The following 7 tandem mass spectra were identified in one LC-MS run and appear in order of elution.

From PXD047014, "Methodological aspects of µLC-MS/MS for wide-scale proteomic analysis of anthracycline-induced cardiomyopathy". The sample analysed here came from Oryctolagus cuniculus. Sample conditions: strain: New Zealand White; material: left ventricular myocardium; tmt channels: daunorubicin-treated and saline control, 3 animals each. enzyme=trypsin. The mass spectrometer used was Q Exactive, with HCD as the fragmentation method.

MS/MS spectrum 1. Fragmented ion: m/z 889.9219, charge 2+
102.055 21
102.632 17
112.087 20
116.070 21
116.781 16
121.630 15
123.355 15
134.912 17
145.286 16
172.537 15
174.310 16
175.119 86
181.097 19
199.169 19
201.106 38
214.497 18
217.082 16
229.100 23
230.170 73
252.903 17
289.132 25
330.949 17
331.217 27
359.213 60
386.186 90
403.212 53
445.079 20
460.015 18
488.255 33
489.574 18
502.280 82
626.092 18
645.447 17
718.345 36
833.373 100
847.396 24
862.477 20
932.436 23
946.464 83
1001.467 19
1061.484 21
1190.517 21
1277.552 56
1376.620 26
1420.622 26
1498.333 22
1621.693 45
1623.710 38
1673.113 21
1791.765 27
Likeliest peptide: [TMT6plex]-EETEDVSEEVPMR (prob. 0.99)
Mods: a TMT 6/10/11-plex tag on the N-terminus; Formula: C70[13C]4H120N17[15N]O30S; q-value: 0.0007; Taxon: Oryctolagus cuniculus; Stretches of unproven order: T3-E4, S7-E9, P11-M12
Fragment assignments: {"b5": 833.373, "y3-NH3": 386.186, "y1": 175.119, "y8": 946.464, "y4": 502.280, "whole tag": 230.170, "b1": 359.213, "b9": 1277.552, "y3": 403.212, "internal PM-CO": 201.106, "b4": 718.345, "b2": 488.255, "a1": 331.217, "b10": 1376.620, "y12": 1420.622, "y2-NH3": 289.132, "y7": 847.396, "internal PM": 229.100, "b6": 932.436, "y9": 1061.484, "imm. E": 102.055, "imm. R-NH3": 112.087, "b7-H2O": 1001.467, "internal SE": 217.082}

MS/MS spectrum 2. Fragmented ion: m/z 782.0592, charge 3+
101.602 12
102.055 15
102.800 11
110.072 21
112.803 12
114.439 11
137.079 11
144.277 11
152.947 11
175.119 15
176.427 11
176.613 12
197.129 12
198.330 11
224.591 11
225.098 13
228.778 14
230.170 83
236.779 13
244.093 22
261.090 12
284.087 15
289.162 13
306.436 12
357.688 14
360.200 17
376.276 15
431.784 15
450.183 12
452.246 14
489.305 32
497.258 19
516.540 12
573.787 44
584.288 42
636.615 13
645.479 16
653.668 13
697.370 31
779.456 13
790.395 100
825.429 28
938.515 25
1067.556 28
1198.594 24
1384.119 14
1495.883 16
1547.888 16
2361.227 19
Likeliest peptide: K[TMT6plex]MEGDLNEMEIQLSHANR (prob. 0.90) or [TMT6plex]-KMEGDLNEMEIQLSHANR (prob. 0.10)
Mods: a TMT 6/10/11-plex tag on K1; Formula: C94[13C]4H163N28[15N]O33S2; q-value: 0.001; Taxon: Oryctolagus cuniculus; Stretches of unproven order: K1-M2, E3-D5, N7-E8
Fragment assignments (best match): {"b5": 790.395, "whole tag": 230.170, "b8++": 573.787, "y5": 584.288, "b2": 489.305, "y6": 697.370, "y9": 1067.556, "y7": 825.429, "y8": 938.515, "y10": 1198.594, "internal NE": 244.093, "imm. H": 110.072, "y4": 497.258, "y3": 360.200, "y1": 175.119, "imm. E": 102.055, "b6++": 452.246, "internal SH": 225.098, "y2": 289.162, "internal ME": 261.090}

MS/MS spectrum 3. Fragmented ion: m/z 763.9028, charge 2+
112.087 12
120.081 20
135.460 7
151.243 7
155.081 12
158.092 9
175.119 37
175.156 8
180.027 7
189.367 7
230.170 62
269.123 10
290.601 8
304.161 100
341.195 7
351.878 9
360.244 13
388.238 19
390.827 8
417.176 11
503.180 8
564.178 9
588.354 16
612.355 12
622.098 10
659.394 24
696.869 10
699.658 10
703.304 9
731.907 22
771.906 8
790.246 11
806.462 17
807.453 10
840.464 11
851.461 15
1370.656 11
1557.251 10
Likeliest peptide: [TMT6plex]-GTVTAFPGFDER with an M+1 precursor (prob. 0.99)
Mods: a TMT 6/10/11-plex tag on the N-terminus; Formula: C66[13C]4H105N16[15N]O21; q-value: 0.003; Taxon: Oryctolagus cuniculus; Stretches of unproven order: G1-T2, V3-T4, P7-D10
Fragment assignments: {"y2": 304.161, "whole tag": 230.170, "y1": 175.119, "b5": 659.394, "imm. F": 120.081, "b2": 388.238, "b6": 806.462, "b4": 588.354, "a2": 360.244, "internal PG": 155.081, "imm. R-NH3": 112.087, "internal PGFD": 417.176, "y1-NH3": 158.092, "y6-NH3": 703.304}

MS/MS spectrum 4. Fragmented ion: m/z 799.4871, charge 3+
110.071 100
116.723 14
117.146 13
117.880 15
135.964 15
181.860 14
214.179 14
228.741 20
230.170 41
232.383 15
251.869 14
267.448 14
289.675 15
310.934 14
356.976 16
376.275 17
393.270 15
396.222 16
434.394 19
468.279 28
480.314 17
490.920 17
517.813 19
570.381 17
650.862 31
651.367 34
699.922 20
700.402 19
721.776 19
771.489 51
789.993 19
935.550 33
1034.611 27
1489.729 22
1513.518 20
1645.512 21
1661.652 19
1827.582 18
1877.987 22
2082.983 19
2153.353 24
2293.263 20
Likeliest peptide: [TMT6plex]-HIAAAIEVHEVLLPGLQK[TMT6plex] (prob. 0.90)
Mods: a TMT 6/10/11-plex tag on the N-terminus and a TMT 6/10/11-plex tag on K18; Formula: C105[13C]8H188N26[15N]2O28; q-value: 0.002; Stretches of unproven order: H1-I2, A3-E7, H9-E10, P14-Q17
Fragment assignments: {"imm. H": 110.071, "y5": 771.489, "whole tag": 230.170, "b10++ isotope": 651.367, "b7": 935.550, "b10++": 650.862, "b7++": 468.279, "b8": 1034.611, "b8++": 517.813, "b11++": 700.402, "b2": 480.314, "y1": 376.275, "internal PGLQ": 396.222}

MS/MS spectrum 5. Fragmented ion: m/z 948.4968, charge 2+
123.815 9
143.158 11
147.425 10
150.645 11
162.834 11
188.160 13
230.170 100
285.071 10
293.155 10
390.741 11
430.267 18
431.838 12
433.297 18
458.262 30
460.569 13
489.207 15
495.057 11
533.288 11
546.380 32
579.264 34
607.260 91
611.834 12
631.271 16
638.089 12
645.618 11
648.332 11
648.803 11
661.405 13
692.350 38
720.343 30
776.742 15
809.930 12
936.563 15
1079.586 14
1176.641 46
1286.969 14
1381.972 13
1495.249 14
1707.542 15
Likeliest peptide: [TMT6plex]-PMC[Methylthio]IPPSYADLGK[TMT6plex] (prob. 0.99)
Mods: a TMT 6/10/11-plex tag on the N-terminus, methylthio (MMTS) blocking on C3 and a TMT 6/10/11-plex tag on K13; Formula: C79[13C]8H140N16[15N]2O22S3; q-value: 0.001; Taxon: Oryctolagus cuniculus; Stretches of unproven order: P1-M2, P6-A9, G12-K13
Fragment assignments: {"whole tag": 230.170, "b3": 607.260, "y9": 1176.641, "a4": 692.350, "a3": 579.264, "y3": 546.380, "b4": 720.343, "b2": 458.262, "a2": 430.267, "y2": 433.297, "internal PPSYAD": 631.271, "y8": 1079.586, "y4": 661.405}

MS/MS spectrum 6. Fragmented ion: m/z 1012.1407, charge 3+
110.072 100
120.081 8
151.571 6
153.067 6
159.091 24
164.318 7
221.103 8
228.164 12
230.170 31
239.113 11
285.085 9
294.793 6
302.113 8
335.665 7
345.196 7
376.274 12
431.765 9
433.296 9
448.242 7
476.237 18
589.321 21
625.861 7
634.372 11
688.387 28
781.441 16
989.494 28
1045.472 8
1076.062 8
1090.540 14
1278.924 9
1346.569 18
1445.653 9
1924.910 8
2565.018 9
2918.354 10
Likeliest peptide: [TMT6plex]-DMLVWDTPYHTVWDC[Methylthio]DFNSGK[TMT6plex] with an M+1 precursor (prob. 0.99)
Mods: a TMT 6/10/11-plex tag on the N-terminus, methylthio (MMTS) blocking on C15 and a TMT 6/10/11-plex tag on K21; Formula: C131[13C]8H199N29[15N]2O39S3; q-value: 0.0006; Taxon: Oryctolagus cuniculus; Stretches of unproven order: W5-D6, P8-T11, W13-D14, C15-D16, N18-S19
Fragment assignments: {"imm. H": 110.072, "whole tag": 230.170, "b4": 688.387, "b6": 989.494, "imm. W": 159.091, "b3": 589.321, "b2": 476.237, "y9": 1346.569, "y5": 781.441, "b7": 1090.540, "y1": 376.274, "y4": 634.372, "internal HT": 239.113, "y2": 433.296, "y10": 1445.653, "internal WD": 302.113, "y7": 1045.472, "imm. F": 120.081, "internal HT-H2O": 221.103, "b1": 345.196, "a2": 448.242}

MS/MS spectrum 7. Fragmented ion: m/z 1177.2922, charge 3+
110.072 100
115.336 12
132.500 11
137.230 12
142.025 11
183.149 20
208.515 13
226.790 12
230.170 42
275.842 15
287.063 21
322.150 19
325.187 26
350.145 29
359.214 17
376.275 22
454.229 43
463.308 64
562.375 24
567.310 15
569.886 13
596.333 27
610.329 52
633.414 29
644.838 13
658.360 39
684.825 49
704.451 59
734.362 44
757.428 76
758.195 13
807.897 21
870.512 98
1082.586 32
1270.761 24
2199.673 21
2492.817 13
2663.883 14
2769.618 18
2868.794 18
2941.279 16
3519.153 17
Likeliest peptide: [TMT6plex]-EVEAVIPDHC[Methylthio]VFASNTSALPINEIAAVSK[TMT6plex] with an M+1 precursor (prob. 0.98)
Mods: a TMT 6/10/11-plex tag on the N-terminus, methylthio (MMTS) blocking on C10 and a TMT 6/10/11-plex tag on K29; Formula: C150[13C]8H256N36[15N]2O48S2; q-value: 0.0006; Taxon: Oryctolagus cuniculus; Stretches of unproven order: V2-A4, P7-D8, A13-L19, P20-I24
Fragment assignments: {"imm. H": 110.072, "b6": 870.512, "b5": 757.428, "y2": 463.308, "y5": 704.451, "b9++": 610.329, "b10++": 684.825, "b11++": 734.362, "internal PINE": 454.229, "whole tag": 230.170, "b4": 658.360, "b8": 1082.586, "internal PDH": 350.145, "y4": 633.414, "internal PIN": 325.187, "y10": 1270.761, "y3": 562.375, "y1": 376.275, "internal HC[Methylthio]": 287.063, "b12++": 807.897, "b1": 359.214, "internal PINEI": 567.310}